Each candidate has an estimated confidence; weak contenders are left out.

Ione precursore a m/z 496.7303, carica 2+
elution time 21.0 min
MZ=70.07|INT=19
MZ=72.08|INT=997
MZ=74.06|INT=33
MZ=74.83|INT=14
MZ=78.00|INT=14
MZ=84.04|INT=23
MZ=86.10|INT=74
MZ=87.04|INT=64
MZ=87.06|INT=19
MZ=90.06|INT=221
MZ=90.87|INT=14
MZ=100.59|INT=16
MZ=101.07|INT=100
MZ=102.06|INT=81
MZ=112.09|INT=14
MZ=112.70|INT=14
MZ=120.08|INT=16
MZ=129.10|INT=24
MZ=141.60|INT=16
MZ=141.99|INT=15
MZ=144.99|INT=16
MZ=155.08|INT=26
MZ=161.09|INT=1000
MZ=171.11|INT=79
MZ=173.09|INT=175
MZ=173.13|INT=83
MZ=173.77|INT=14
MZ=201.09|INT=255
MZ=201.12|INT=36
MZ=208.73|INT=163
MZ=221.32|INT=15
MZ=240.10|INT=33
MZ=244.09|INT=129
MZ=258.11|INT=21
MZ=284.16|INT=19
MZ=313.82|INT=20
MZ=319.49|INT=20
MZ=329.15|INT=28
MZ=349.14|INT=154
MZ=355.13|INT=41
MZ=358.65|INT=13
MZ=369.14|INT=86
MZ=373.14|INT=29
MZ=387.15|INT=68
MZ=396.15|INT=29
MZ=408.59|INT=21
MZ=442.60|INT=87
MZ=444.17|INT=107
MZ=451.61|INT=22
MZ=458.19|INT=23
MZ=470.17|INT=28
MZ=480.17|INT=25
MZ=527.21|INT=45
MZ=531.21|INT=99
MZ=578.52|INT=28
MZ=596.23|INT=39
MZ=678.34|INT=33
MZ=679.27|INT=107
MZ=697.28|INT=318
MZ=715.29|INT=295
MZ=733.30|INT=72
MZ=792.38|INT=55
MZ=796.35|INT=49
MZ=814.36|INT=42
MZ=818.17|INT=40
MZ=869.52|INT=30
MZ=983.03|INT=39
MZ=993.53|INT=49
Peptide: AEQDSTTVAA
ID confidence: 99%
Formula: C39H65N11O19 | Calculated mass: 991.4458 Da | Share of listed intensity explained: 67% | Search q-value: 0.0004 | Taxon: Homo sapiens | Neutral mass: 991.446 Da
Explained peaks: 72.08 is imm. V | 74.06 is imm. T | 84.04 is imm. E-H2O | 90.06 is y1+ | 101.07 is imm. Q | 102.06 is imm. E | 161.09 is y2+ | 171.11 is int(VA) | 173.09 is a2+ | 173.13 is int(TV-CO) | 201.09 is b2+ | 201.12 is int(TV) | 240.10 is int(EQ-H2O) | 244.09 is int(QD) | 258.11 is int(EQ) | 329.15 is b3+ | 355.13 is int(EQD-H2O) | 373.14 is int(EQD) | 444.17 is b4+ | 531.21 is b5+ | 715.29 is b7-H2O+ | 733.30 is b7+ | 792.38 is y8+ | 814.36 is b8-H2O+

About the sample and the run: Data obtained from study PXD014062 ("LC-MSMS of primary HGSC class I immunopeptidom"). Organism of origin: Homo sapiens. The sample: material: ovarian tumor tissue; clinical group: high-grade serous ovarian carcinoma; extract: MHC class I immunoprecipitated peptides (W6/32). The experiment did not involve protease digestion of the sample. The instrument used was Q Exactive HF.